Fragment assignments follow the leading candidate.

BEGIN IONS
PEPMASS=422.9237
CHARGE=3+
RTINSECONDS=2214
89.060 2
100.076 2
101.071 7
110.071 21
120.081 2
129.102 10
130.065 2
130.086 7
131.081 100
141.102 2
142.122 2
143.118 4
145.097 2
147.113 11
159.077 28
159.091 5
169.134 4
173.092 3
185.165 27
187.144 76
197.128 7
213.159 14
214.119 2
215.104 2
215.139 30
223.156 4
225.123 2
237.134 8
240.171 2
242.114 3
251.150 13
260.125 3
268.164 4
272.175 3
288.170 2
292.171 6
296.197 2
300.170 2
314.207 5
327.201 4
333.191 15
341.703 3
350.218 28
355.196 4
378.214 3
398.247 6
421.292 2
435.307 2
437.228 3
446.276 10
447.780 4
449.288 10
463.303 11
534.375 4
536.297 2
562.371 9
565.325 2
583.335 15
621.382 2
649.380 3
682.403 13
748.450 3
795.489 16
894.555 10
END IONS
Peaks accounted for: {"y_1": 147.113, "y_2": 333.191, "y_3": 446.276, "y_4": 583.335, "y_4 2+": 292.171, "y_5": 682.403, "y_5 2+": 341.703, "y_6": 795.489, "y_6 2+": 398.247, "y_7": 894.555, "y_7 2+": 447.780, "b_2": 159.077, "b_3": 260.125, "y_1-H2O": 129.102, "y_1-NH3": 130.086, "y_4-H2O": 565.325, "b_3-H2O": 242.114, "b_4-H2O": 355.196, "a_2": 131.081, "internal AT-CO": 145.097, "internal AT": 173.092, "internal LV-CO": 185.165, "internal TL-CO": 187.144, "internal TL-H2O": 197.128, "internal LV": 213.159, "internal TL": 215.139, "internal HL-CO": 223.156, "internal VH": 237.134, "internal HL": 251.150, "internal LW-CO": 272.175, "internal TLV-H2O": 296.197, "internal LW": 300.170, "internal TLV": 314.207, "internal LVH": 350.218, "internal HLW": 437.228, "internal VLVH": 449.288, "internal LVHL": 463.303, "internal VHLW": 536.297, "imm(H)": 110.071, "imm(W)": 159.091}
Interpretation: SATLVLVHLWK (confidence 99%)
Calculated mass: 1265.7496 Da; Share of listed intensity explained: 88%; Backbone bonds with an ion: 9 of 10; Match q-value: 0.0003; Source protein: DUB-associated factor 1 (DUF1, Q99247); Taxon: Saccharomyces cerevisiae; Order not fixed by the main ion series: S1-A2

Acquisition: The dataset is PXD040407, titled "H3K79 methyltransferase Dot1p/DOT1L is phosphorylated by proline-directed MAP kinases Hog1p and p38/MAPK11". The sample was obtained from Saccharomyces cerevisiae. The sample: material: purified Dot1p protein (gel band). The digesting enzyme was trypsin. Mass spectrometer used: Q Exactive HF.